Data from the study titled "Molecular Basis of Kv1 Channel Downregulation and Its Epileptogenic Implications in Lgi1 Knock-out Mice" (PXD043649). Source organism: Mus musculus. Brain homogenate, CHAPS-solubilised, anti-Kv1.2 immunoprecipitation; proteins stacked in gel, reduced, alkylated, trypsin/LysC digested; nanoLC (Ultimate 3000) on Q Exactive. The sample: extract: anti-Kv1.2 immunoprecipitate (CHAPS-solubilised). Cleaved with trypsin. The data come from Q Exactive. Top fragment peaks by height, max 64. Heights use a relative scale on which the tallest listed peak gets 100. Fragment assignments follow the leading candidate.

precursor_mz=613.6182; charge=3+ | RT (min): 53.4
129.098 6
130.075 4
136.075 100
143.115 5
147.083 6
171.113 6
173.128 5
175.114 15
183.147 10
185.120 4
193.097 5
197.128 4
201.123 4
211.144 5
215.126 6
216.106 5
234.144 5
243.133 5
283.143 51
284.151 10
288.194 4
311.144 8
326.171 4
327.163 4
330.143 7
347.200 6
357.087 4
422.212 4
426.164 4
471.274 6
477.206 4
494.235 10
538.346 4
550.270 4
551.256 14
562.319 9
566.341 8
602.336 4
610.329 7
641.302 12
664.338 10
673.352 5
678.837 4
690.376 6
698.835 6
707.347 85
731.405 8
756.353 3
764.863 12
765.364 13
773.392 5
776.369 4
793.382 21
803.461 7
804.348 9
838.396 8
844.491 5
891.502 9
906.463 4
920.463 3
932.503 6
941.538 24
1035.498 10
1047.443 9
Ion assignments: y(3) +FD[Carbamidomethyl]R (494.235); y(4) +F (641.302); y(7) +NEY (1047.443); y(10)^2 +PLR (707.347); y(11)^2 +D (764.863); y(12)^2 +F (838.396); b(2) +YF (311.144); b(3) +D (426.164); b(8) (1035.498); y(2)-NH3 (330.143); y(3)-NH3 (477.206); y(10)-NH3^2 (698.835); y(11)-NH3^2 (756.353); a(2) (283.143); internal PL-CO (183.147); internal PL (211.144); internal DPL (326.171); internal PLRNE (610.329); internal PLRNEY (773.392); imm Y (136.075); y(11)^2 M+1 (765.364)
Top candidate: YFDPLRNEYFFD[Carbamidomethyl]R (confidence 75%)